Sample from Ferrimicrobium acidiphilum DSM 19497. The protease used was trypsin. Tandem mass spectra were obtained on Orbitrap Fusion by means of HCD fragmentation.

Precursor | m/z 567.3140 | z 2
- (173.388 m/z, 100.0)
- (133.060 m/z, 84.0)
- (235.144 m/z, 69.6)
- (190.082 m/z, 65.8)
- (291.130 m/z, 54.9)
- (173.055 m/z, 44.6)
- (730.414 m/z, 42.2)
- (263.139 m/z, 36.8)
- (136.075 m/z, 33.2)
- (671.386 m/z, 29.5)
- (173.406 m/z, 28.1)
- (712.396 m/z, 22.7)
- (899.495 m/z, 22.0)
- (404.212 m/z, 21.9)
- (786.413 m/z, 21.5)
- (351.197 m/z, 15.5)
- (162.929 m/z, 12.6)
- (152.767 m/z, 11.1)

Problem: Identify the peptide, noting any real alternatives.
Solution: YVVGPTLLTGN
Match confidence: 99%

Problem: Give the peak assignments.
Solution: {"y1": 133.060, "imm Y": 136.075, "y2-17": 173.055, "y2": 190.082, "a2": 235.144, "b2": 263.139, "y3": 291.130, "y4": 404.212, "b7-18": 712.396, "b7": 730.414}

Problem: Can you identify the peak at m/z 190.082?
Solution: The ion y2 gives the peak at m/z 190.082; it corresponds to the last 2 residues (GN), charge 1+.

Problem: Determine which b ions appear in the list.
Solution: b2 and b7.